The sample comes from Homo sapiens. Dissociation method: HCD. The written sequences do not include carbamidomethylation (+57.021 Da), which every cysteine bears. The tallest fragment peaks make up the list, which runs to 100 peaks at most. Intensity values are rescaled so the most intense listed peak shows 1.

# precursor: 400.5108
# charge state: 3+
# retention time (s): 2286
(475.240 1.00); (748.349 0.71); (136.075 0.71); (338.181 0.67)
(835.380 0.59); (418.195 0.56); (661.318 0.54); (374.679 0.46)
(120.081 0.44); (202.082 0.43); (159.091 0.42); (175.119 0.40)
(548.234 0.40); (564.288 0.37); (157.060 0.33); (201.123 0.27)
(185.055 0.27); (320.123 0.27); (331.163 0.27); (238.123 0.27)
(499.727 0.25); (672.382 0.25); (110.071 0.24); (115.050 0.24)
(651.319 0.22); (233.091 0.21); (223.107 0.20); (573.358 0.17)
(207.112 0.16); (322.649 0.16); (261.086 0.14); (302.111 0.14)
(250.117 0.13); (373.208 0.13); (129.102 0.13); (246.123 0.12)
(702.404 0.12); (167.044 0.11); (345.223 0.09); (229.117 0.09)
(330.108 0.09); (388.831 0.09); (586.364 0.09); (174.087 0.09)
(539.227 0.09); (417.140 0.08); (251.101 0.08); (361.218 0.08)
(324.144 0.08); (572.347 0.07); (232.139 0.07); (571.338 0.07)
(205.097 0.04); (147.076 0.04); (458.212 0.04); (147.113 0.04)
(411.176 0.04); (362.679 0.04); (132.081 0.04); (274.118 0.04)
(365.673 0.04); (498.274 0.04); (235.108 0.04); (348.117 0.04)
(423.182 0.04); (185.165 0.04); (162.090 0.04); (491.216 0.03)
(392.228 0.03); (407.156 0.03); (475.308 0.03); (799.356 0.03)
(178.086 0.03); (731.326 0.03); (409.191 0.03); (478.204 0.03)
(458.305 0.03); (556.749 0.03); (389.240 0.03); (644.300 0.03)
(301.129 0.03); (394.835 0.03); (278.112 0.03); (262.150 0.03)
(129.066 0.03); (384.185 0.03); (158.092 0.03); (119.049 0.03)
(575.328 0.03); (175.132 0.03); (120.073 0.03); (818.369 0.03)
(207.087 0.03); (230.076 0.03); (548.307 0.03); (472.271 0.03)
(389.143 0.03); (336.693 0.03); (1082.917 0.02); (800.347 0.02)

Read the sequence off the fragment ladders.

From precursor m/z 400.5108 and charge 3+, the neutral mass comes to 1198.511 Da.

With water plus a proton (19.018) as the starting point, the y ladder from the C-terminus reads:
y1 175.119: +156.101 = R
y2 338.181: +163.062 = Y
y3 475.240: +137.059 = H
y4 661.318: +186.078 = W
y5 748.349: +87.031 = S
y6 835.380: +87.031 = S
From: last y ion; to: whole peptide (MH+); difference: 364.14 = a stretch that the mass alone does not identify

Partial sequence: <gap 364.14>SSWHYR.

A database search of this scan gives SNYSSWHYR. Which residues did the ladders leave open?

SNY weighs 364.138, for the gap of 364.14.
Calculated mass 1198.516 Da; observed 1198.511 Da.

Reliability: 99%
Interpreted peaks: {"y1": 175.119, "y2": 338.181, "y3": 475.240, "y3^2": 238.123, "y4": 661.318, "y4^2": 331.163, "y5": 748.349, "y5^2": 374.679, "y6": 835.380, "y6^2": 418.195, "y7^2": 499.727, "y8^2": 556.749, "b2": 202.082, "y1-NH3": 158.092, "y3-NH3": 458.212, "y4-NH3^2": 322.649, "y5-NH3": 731.326, "y5-H2O^2": 365.673, "y6-H2O^2": 409.191, "y7-NH3^2": 491.216, "y8-NH3^2": 548.234, "b2-NH3": 185.055, "b3-NH3": 348.117, "a2": 174.087, "precursor-NH3^3": 394.835, "internal-YS-CO": 223.107, "internal-YS-H2O": 233.091, "internal-SW-CO": 246.123, "internal-NY-CO": 250.117, "internal-YS": 251.101, "internal-SW": 274.118, "internal-NY": 278.112, "internal-HY": 301.129, "internal-WH": 324.144, "internal-SWH": 411.176, "imm. H": 110.071, "imm. Y": 136.075, "imm. W": 159.091}